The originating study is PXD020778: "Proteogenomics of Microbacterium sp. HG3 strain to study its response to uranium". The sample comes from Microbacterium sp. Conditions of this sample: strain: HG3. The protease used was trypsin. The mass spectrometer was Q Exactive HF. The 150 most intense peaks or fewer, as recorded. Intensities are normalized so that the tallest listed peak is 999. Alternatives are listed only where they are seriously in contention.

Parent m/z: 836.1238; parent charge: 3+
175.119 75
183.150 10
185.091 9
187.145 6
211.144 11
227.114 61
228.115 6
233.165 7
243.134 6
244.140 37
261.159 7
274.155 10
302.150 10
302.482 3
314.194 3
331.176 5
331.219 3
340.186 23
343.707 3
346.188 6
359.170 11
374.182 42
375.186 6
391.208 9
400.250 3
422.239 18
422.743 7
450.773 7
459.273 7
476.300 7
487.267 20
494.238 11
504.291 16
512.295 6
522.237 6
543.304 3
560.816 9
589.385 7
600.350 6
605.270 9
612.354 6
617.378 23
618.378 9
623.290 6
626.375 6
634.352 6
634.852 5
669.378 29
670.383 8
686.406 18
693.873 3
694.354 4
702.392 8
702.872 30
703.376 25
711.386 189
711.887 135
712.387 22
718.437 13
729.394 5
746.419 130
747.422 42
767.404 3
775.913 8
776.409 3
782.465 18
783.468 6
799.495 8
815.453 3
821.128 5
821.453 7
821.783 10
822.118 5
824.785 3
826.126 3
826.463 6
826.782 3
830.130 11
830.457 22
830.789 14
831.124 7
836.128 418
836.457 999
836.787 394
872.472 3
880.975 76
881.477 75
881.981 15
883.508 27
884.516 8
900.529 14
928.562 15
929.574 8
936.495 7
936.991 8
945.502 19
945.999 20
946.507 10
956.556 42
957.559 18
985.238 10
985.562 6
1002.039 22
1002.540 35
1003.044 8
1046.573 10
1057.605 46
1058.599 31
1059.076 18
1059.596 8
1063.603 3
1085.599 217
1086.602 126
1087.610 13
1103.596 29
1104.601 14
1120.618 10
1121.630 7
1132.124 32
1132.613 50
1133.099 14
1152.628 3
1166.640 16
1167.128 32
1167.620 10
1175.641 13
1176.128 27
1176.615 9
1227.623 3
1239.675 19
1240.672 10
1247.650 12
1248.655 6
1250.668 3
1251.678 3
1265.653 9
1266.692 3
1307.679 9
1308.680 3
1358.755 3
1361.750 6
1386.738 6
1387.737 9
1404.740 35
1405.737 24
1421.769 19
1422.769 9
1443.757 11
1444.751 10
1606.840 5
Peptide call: SRFIIEPLEPGFGYTIGNALRR (0.99)
Chemical formula: C115H180N32O31; Theoretical neutral mass: 2505.3492 Da; Precursor error: +0.1 ppm; Explained intensity: 91%; Backbone bonds with an ion: 16 of 21; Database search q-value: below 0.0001; Protein: DNA-directed RNA polymerase subunit alpha (NMQ05_14460, A0ACD4B485)
Peak labels: y1+ 175.119, y2+ 331.219, y6+ 686.406, y6++ 343.707, y7+ 799.495, y7++ 400.250, y8+ 900.529, y8++ 450.773, y9+ 1063.603, y10+ 1120.618, y10++ 560.816, y11++ 634.352, y13+ 1421.769, y13++ 711.386, y14++ 775.913, y16++ 880.975, y17++ 945.502, y18++ 1002.039, y20++ 1132.124, b2+ 244.140, b3+ 391.208, b4+ 504.291, b5+ 617.378, b6+ 746.419, b7++ 422.239, b8+ 956.556, b9+ 1085.599, b9++ 543.304, b11+ 1239.675, b12+ 1386.738, b12++ 693.873, b13+ 1443.757, b14+ 1606.840, b21++ 1166.640, y2-NH3+ 314.194, y5-NH3+ 612.354, y6-NH3+ 669.378, y7-NH3+ 782.465, y8-NH3+ 883.508, y9-NH3+ 1046.573, y10-NH3+ 1103.596, y11-NH3+ 1250.668, y12-NH3+ 1307.679, y13-NH3+ 1404.740, y13-H2O++ 702.392, y13-NH3++ 702.872, y14-NH3++ 767.404, y16-NH3++ 872.472, y17-H2O++ 936.495, b2-NH3+ 227.114, b3-NH3+ 374.182, b4-NH3+ 487.267, b5-NH3+ 600.350, b6-NH3+ 729.394, a4+ 476.300, a5+ 589.385, a8+ 928.562, a9+ 1057.605, a12+ 1358.755, prec-H2O+++ 830.130, prec-NH3+++ 830.457, prec+++ 836.128, internal-PL-CO 183.150, internal-PL 211.144, internal-FI-CO 233.165, internal-IE 243.134, internal-FI 261.159, internal-PGF 302.150, internal-IEP 340.186, internal-PGFG 359.170, internal-PGFGY 522.237, b2-NH3+ isotope 228.115, b3-NH3+ isotope 375.186, b7++ isotope 422.743, b5+ isotope 618.378, y11++ isotope 634.852, y6-NH3+ isotope 670.383, y13-NH3++ isotope 703.376, y13++ isotope 711.887, y13++ 2nd isotope 712.387, b6+ isotope 747.422, y14++ isotope 776.409, y7-NH3+ isotope 783.468, prec-NH3+++ isotope 830.789, prec-NH3+++ 2nd isotope 831.124, prec+++ isotope 836.457, prec+++ 2nd isotope 836.787, y16++ isotope 881.477, y16++ 2nd isotope 881.981, y8-NH3+ isotope 884.516, y17-H2O++ isotope 936.991, y17++ isotope 945.999, y17++ 2nd isotope 946.507, b8+ isotope 957.559, y18++ isotope 1002.540, y18++ 2nd isotope 1003.044, b9+ isotope 1086.602, b9+ 2nd isotope 1087.610, y10-NH3+ isotope 1104.601, y10+ isotope 1121.630, b11+ isotope 1240.672, y11-NH3+ isotope 1251.678, y12-NH3+ isotope 1308.680, b12+ isotope 1387.737, y13-NH3+ isotope 1405.737, y13+ isotope 1422.769, b13+ isotope 1444.751